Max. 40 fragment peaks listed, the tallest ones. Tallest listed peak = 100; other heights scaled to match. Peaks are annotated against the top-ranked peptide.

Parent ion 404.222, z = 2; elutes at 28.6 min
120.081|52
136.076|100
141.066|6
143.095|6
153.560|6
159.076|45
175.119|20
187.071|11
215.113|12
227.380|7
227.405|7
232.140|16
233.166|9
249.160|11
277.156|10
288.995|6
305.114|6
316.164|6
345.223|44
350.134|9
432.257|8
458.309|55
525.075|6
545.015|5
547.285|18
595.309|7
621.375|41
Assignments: 175.119 (y1), 232.140 (y2), 345.223 (y3), 458.309 (y4), 621.375 (y5), 187.071 (b2), 350.134 (b3), 215.113 (y2-NH3), 159.076 (a2), 249.160 (int(YL-CO)), 277.156 (int(YL)), 136.076 (immonium Y)
Rank 1: DAYLIGR (secure, 99%)
Modifications: none
Share of listed intensity explained: 70%
Bond coverage: 5 of 6
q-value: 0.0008
Protein match: Asparagine synthetase B [glutamine-hydrolyzing] (asnB, P22106)
Order taken from the database: D1-A2

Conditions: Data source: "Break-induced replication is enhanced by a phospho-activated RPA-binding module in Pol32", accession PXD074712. Species in the dataset: Escherichia coli and Saccharomyces cerevisiae. The digesting enzyme was trypsin. Run on Orbitrap Exploris 480, fragmented with HCD.